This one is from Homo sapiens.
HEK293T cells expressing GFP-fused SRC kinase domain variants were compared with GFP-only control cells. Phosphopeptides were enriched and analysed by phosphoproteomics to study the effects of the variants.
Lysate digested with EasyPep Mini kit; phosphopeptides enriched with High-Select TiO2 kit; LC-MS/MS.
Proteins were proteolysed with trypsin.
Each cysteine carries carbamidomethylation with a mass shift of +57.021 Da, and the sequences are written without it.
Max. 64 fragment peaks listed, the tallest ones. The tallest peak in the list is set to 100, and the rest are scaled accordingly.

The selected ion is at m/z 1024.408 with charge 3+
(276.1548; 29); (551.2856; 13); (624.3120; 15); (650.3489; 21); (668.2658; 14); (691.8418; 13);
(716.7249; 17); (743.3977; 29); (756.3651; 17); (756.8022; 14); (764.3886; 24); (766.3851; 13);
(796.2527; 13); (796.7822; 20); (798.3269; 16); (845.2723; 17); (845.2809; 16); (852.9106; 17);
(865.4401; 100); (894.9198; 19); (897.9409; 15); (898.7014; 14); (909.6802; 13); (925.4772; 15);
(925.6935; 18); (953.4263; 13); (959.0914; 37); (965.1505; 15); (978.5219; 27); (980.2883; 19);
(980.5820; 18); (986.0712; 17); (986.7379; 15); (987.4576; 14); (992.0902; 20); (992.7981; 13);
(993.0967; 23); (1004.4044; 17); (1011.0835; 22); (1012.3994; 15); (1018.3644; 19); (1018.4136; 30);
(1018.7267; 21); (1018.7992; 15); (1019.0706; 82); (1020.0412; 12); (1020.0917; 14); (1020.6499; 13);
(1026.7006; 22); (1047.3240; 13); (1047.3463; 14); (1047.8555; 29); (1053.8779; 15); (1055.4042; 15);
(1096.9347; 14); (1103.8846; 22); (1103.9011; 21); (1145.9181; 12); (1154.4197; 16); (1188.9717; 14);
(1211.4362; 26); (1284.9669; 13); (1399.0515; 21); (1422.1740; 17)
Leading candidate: MADHLEGLS[+79.9663]S[+79.9663]DDEETSTDITNFNLEK
Confidence: 25%
Other contenders: MADHLEGLS[+79.9663]SDDEETS[+79.9663]TDITNFNLEK (confidence 15%); MADHLEGLSS[+79.9663]DDEETS[+79.9663]TDITNFNLEK (confidence 10%); MADHLEGLS[+79.9663]SDDEET[+79.9663]STDITNFNLEK (confidence 10%)
Measured neutral mass: 3070.202 Da
Labelled peaks (best match): 276.1548 [y2], 650.3489 [y5], 764.3886 [y6], 865.4401 [y7], 978.5219 [y8], 691.8418 [y12++], 756.3651 [y13++], 845.2723 [b14++], 1047.3463 [b18++], 1103.8846 [b19++], 1154.4197 [b20++], 1211.4362 [b21++], 1284.9669 [b22++], 1018.7267 [parent-NH3+++], 1047.8555 [b18++ M+1]